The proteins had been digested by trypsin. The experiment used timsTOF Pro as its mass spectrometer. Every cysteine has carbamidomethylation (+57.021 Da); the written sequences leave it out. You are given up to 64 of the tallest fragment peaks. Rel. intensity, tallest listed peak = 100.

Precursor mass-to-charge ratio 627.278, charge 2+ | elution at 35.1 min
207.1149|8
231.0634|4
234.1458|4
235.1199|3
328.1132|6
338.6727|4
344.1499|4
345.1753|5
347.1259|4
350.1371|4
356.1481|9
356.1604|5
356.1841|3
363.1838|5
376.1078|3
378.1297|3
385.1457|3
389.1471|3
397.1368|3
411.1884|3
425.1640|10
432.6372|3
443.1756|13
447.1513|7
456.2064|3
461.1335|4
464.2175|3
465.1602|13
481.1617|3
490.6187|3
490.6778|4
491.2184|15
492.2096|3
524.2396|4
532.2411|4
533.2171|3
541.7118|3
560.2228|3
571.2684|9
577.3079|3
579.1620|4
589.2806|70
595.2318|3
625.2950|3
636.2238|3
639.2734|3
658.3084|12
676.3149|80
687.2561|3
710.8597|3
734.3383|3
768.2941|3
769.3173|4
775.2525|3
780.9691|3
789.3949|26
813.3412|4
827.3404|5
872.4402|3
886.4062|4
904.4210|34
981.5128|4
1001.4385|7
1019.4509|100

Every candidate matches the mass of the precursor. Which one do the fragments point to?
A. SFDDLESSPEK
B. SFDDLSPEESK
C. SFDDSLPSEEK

Choice B, SFDDLSPEESK. The b and y ion matches total 6 for A, 9 for B and 6 for C.

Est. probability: 0.99
Interpreted peaks: {"207.1149": "a_2", "234.1458": "y_2", "345.1753": "y_3-H2O", "350.1371": "b_3", "363.1838": "y_3", "378.1297": "internal FDD", "443.1756": "internal SPEE", "447.1513": "b_4-H2O", "465.1602": "b_4", "571.2684": "y_5-H2O", "589.2806": "y_5", "658.3084": "y_6-H2O", "676.3149": "y_6", "789.3949": "y_7", "886.4062": "y_8-H2O", "904.4210": "y_8", "1001.4385": "y_9-H2O", "1019.4509": "y_9"}